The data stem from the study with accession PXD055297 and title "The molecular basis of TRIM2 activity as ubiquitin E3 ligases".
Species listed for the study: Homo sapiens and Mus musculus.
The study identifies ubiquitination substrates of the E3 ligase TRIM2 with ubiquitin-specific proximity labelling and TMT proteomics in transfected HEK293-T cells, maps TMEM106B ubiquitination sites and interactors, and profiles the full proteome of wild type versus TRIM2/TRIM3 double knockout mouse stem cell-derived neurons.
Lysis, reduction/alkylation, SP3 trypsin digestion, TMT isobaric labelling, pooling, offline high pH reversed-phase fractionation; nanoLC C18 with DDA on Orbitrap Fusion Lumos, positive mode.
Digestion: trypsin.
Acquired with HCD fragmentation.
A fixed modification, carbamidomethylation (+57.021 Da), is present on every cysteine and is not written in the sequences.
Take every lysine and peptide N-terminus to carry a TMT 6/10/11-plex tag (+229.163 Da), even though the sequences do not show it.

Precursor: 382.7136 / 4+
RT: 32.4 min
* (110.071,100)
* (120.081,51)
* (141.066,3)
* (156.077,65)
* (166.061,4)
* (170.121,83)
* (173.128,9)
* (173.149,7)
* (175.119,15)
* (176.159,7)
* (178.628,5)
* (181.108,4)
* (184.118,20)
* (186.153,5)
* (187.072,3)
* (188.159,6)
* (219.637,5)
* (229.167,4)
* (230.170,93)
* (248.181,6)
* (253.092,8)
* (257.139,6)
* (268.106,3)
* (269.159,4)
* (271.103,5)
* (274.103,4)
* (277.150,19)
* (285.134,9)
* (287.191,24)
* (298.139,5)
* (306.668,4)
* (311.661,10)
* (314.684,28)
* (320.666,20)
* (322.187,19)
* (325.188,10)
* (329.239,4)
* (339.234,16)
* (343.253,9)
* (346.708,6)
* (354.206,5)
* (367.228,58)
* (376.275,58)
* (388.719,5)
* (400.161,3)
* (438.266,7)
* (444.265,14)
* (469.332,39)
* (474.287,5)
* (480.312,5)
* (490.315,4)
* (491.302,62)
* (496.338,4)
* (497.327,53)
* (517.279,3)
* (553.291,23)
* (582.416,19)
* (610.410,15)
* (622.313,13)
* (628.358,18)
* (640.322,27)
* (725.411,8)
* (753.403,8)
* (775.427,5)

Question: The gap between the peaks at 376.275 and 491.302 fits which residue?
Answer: That is a gap of 115.027, so it matches aspartate (D) (residue mass 115.027).

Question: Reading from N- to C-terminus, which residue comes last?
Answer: Lysine (K)

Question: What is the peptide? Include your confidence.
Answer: HADSLFHDK
Confidence: 0.99
Not ruled out: none

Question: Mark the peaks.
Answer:
* 110.071 = immonium H
* 120.081 = immonium F
* 184.118 = b1^2
* 187.072 = AD internal
* 219.637 = b2^2
* 230.170 = whole tag
* 253.092 = HD internal
* 257.139 = FH-CO internal
* 274.103 = ADS internal
* 277.150 = b3^2
* 285.134 = FH internal
* 311.661 = b4-H2O^2
* 314.684 = y3^2
* 320.666 = b4^2
* 339.234 = a1
* 367.228 = b1
* 376.275 = y1
* 400.161 = FHD internal
* 438.266 = b2
* 491.302 = y2
* 553.291 = b3
* 622.313 = b4-H2O
* 628.358 = y3
* 640.322 = b4
* 725.411 = a5
* 753.403 = b5
* 775.427 = y4

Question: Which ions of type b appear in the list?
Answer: b1, b2, b3, b4 and b5.

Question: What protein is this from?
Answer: Anaphase-promoting complex subunit 7 (ANAPC7, Q9UJX3, Homo sapiens), residues 49 to 57 (not unique: other genes encoding it, 1).

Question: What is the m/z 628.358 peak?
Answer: m/z 628.358 = y3; the last 3 residues (HDK), charge 1+.

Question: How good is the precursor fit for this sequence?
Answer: We calculate m/z 382.7135, so the error is +0.4 ppm.